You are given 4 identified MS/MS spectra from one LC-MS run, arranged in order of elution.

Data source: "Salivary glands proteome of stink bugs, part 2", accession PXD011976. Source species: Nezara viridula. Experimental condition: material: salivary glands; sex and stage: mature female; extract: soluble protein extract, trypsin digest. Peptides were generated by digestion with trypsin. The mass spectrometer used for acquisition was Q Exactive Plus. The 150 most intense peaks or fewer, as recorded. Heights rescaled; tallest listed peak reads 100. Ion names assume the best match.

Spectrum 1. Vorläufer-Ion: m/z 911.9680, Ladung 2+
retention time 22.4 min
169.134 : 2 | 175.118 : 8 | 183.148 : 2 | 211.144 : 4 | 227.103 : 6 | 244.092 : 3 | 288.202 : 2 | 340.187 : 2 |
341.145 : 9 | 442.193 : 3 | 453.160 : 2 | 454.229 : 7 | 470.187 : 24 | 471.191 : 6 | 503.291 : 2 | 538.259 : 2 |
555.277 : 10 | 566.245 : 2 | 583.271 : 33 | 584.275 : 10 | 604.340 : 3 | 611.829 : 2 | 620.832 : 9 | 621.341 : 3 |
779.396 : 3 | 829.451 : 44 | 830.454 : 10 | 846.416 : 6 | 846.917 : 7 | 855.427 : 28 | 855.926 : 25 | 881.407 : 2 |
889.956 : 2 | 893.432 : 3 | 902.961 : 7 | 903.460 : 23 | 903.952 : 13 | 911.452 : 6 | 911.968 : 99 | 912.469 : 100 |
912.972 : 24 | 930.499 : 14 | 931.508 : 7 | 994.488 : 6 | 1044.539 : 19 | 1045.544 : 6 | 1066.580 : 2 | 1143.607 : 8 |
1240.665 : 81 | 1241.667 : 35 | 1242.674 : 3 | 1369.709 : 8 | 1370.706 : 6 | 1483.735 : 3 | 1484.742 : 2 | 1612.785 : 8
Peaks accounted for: 175.118 y1 +R | 288.202 y2 +I | 503.291 y4 +SQ | 604.340 y5 +T | 829.451 y7 +PQ | 930.499 y8 +T | 1044.539 y9 +N | 1143.607 y10 +V | 1240.665 y11 +P | 620.832 y11²⁺ | 1369.709 y12 +E | 1483.735 y13 +N | 1612.785 y14 +E | 855.427 y15²⁺ +P | 211.144 b2 +IP | 340.187 b3 +E | 454.229 b4 +N | 583.271 b5 +E | 779.396 b7 +PV | 893.432 b8 +N | 994.488 b9 +T | 611.829 y11-H2O²⁺ | 846.416 y15-H2O²⁺ | 846.917 y15-NH3²⁺ | 566.245 b5-NH3 | 183.148 a2 | 555.277 a5 | 902.961 precursor-H2O²⁺ | 903.460 precursor-NH3²⁺ | 911.968 precursor²⁺ | 227.103 PE internal | 244.092 EN internal | 341.145 PEN internal | 470.187 PENE internal | 471.191 PENE internal M+1 | 584.275 b5 M+1 | 830.454 y7 M+1 | 855.926 y15²⁺ M+1 | 912.469 precursor²⁺ M+1 | 912.972 precursor²⁺ M+2 | 931.508 y8 M+1 | 1045.544 y9 M+1 | 1241.667 y11 M+1 | 1242.674 y11 M+2 | 1370.706 y12 M+1 | 1484.742 y13 M+1
Top candidate: IPENEPVNTPQTSQIR
Est. probability: 99%
Theoretical neutral mass: 1821.9221 Da | Intensity explained: 95% | Bond coverage: 13 of 15

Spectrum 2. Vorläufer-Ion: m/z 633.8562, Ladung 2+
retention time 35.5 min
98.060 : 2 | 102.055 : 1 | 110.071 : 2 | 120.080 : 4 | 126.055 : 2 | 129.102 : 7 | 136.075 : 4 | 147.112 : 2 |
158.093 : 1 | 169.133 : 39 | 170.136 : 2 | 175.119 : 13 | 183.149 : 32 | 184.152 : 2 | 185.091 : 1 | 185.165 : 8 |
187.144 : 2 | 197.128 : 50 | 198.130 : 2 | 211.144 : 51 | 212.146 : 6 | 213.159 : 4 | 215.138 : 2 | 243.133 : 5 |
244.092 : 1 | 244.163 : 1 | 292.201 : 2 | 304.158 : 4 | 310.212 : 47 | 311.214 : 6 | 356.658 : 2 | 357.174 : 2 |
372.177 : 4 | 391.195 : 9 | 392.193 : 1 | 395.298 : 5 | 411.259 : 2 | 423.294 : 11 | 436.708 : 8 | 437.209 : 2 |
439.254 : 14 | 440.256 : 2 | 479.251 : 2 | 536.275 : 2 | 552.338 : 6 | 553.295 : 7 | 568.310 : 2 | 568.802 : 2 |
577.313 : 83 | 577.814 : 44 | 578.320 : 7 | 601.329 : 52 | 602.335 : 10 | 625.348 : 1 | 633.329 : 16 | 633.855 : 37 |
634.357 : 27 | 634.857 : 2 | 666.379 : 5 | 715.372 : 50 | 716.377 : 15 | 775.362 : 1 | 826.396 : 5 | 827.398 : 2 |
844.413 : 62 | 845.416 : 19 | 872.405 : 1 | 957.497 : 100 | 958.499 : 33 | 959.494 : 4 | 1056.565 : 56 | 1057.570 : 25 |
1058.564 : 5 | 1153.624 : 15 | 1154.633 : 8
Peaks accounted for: 175.119 y1 +R | 304.158 y2 +E | 391.195 y3 +S | 601.329 y5 +PI | 715.372 y6 +N | 844.413 y7 +E | 957.497 y8 +L | 479.251 y8²⁺ | 1056.565 y9 +V | 1153.624 y10 +P | 577.313 y10²⁺ | 211.144 b2 +LP | 310.212 b3 +V | 423.294 b4 +L | 552.338 b5 +E | 666.379 b6 +N | 158.093 y1-NH3 | 826.396 y7-H2O | 568.310 y10-H2O²⁺ | 568.802 y10-NH3²⁺ | 292.201 b3-H2O | 183.149 a2 | 395.298 a4 | 625.348 precursor-NH3²⁺ | 633.855 precursor²⁺ | 169.133 PV-CO internal | 185.165 VL-CO internal | 197.128 PV internal | 213.159 VL internal | 215.138 LE-CO internal | 243.133 LE internal | 244.092 EN internal | 357.174 LEN internal | 439.254 PVLE internal | 553.295 PVLEN internal | 102.055 imm. E | 170.136 PV-CO internal M+1 | 184.152 a2 M+1 | 198.130 PV internal M+1 | 212.146 b2 M+1 | 311.214 b3 M+1 | 440.256 PVLE internal M+1 | 577.814 y10²⁺ M+1 | 578.320 y10²⁺ M+2 | 602.335 y5 M+1 | 634.357 precursor²⁺ M+1 | 634.857 precursor²⁺ M+2 | 716.377 y6 M+1 | 827.398 y7-H2O M+1 | 845.416 y7 M+1 | 958.499 y8 M+1 | 959.494 y8 M+2 | 1057.570 y9 M+1 | 1058.564 y9 M+2 | 1154.633 y10 M+1
Top candidate: LPVLENPISER
Est. probability: 99%
Theoretical neutral mass: 1265.6980 Da | Intensity explained: 94% | Bond coverage: 9 of 10

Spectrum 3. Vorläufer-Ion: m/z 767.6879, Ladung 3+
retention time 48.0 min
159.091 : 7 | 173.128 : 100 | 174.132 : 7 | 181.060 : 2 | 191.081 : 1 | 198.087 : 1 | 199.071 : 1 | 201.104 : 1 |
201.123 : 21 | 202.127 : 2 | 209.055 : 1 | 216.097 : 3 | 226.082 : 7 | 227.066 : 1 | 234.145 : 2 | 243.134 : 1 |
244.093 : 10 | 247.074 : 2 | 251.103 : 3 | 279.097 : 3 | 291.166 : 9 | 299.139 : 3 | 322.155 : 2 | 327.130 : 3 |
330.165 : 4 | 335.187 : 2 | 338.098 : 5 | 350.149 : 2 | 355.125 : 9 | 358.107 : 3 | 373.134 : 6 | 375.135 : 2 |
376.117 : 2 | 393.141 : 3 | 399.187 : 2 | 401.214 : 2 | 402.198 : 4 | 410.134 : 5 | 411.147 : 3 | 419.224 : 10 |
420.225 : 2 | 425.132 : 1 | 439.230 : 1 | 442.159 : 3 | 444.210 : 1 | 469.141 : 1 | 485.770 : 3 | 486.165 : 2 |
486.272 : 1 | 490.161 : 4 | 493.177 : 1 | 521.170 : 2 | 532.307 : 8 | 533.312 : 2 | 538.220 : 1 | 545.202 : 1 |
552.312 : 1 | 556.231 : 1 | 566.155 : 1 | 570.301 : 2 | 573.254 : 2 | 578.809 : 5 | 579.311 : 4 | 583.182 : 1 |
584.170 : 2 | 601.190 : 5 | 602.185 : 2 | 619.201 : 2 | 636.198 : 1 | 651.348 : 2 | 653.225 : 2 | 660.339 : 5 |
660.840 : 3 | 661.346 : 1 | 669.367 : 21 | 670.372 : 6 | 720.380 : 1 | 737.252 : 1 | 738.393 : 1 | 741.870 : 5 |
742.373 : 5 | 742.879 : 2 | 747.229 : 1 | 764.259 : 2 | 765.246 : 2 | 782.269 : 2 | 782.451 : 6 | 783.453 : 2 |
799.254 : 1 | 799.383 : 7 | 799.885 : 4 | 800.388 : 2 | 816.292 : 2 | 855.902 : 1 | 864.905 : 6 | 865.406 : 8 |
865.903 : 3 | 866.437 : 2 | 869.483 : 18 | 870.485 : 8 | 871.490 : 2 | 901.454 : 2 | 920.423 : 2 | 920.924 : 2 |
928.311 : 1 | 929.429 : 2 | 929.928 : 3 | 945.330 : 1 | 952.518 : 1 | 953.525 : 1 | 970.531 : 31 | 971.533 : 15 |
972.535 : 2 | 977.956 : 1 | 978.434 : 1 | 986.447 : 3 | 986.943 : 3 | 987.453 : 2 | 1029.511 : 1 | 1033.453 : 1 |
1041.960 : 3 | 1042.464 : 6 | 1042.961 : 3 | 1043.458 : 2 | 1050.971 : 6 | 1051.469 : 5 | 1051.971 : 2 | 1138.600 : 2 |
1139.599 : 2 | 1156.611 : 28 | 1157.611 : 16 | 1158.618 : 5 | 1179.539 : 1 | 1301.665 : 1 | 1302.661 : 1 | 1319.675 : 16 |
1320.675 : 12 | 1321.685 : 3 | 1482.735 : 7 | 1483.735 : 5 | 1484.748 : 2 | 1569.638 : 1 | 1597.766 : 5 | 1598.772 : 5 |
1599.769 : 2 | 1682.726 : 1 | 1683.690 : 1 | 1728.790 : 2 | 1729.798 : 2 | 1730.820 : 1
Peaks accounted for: 234.145 y2 +SK | 291.166 y3 +G | 419.224 y4 +Q | 532.307 y5 +I | 669.367 y6 +H | 335.187 y6²⁺ | 782.451 y7 +I | 869.483 y8 +S | 970.531 y9 +T | 485.770 y9²⁺ | 1156.611 y10 +W | 578.809 y10²⁺ | 1319.675 y11 +Y | 660.339 y11²⁺ | 1482.735 y12 +Y | 741.870 y12²⁺ | 1597.766 y13 +D | 799.383 y13²⁺ | 1728.790 y14 +M | 864.905 y14²⁺ | 929.429 y15²⁺ +E | 986.447 y16²⁺ +N | 1050.971 y17²⁺ +E | 201.123 b2 +SI | 330.165 b3 +E | 444.210 b4 +N | 573.254 b5 +E | 401.214 y4-H2O | 402.198 y4-NH3 | 952.518 y9-H2O | 1138.600 y10-H2O | 570.301 y10-NH3²⁺ | 1301.665 y11-H2O | 855.902 y14-H2O²⁺ | 920.423 y15-H2O²⁺ | 1041.960 y17-H2O²⁺ | 1042.464 y17-NH3²⁺ | 173.128 a2 | 216.097 EN-CO internal | 226.082 EN-H2O internal | 243.134 IE internal | 244.093 EN internal | 247.074 MD internal | 251.103 DY-CO internal | 279.097 DY internal | 322.155 YW-CO internal | 350.149 YW internal | 355.125 ENE-H2O internal | 358.107 EMD-H2O internal | 373.134 ENE internal | 375.135 NEM internal | 376.117 EMD internal | 439.230 TSIH internal | 442.159 DYY internal | 490.161 NEMD internal | 159.091 imm. W | 174.132 a2 M+1 | 202.127 b2 M+1 | 420.225 y4 M+1 | 486.272 y9²⁺ M+1 | 533.312 y5 M+1 | 579.311 y10²⁺ M+1 | 660.840 y11²⁺ M+1 | 661.346 y11²⁺ M+2 | 670.372 y6 M+1 | 742.373 y12²⁺ M+1 | 742.879 y12²⁺ M+2 | 783.453 y7 M+1 | 799.885 y13²⁺ M+1 | 800.388 y13²⁺ M+2 | 865.406 y14²⁺ M+1 | 865.903 y14²⁺ M+2 | 870.485 y8 M+1 | 871.490 y8 M+2 | 920.924 y15-H2O²⁺ M+1 | 929.928 y15²⁺ M+1 | 953.525 y9-H2O M+1 | 971.533 y9 M+1 | 972.535 y9 M+2 | 986.943 y16²⁺ M+1 | 987.453 y16²⁺ M+2 | 1042.961 y17-NH3²⁺ M+1 | 1043.458 y17-NH3²⁺ M+2 | 1051.469 y17²⁺ M+1 | 1051.971 y17²⁺ M+2 | 1139.599 y10-H2O M+1 | 1157.611 y10 M+1 | 1158.618 y10 M+2 | 1302.661 y11-H2O M+1 | 1320.675 y11 M+1 | 1321.685 y11 M+2 | 1483.735 y12 M+1 | 1484.748 y12 M+2 | 1598.772 y13 M+1 | 1599.769 y13 M+2 | 1729.798 y14 M+1
Top candidate: SIENEMDYYWTSIHIQGSK
Est. probability: 99%
Theoretical neutral mass: 2300.0419 Da | Intensity explained: 87% | Bond coverage: 16 of 18

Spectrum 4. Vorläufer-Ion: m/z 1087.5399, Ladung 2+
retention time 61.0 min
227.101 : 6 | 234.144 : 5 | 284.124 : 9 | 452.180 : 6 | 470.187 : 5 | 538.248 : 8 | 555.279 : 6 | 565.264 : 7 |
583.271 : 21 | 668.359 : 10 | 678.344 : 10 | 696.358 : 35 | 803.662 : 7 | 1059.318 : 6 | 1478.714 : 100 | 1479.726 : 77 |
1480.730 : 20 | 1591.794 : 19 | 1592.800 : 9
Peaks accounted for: 234.144 y2 +SK | 1478.714 y13 | 1591.794 y14 +L | 284.124 b3 +GPE | 470.187 b5 +GE | 583.271 b6 +L | 696.358 b7 +L | 452.180 b5-H2O | 565.264 b6-H2O | 678.344 b7-H2O | 555.279 a6 | 668.359 a7 | 227.101 PE internal | 1479.726 y13 M+1 | 1480.730 y13 M+2 | 1592.800 y14 M+1
Top candidate: GPEGELLPVEWEDALSFASK
Est. probability: 90%
Theoretical neutral mass: 2173.0579 Da | Intensity explained: 94% | Bond coverage: 5 of 19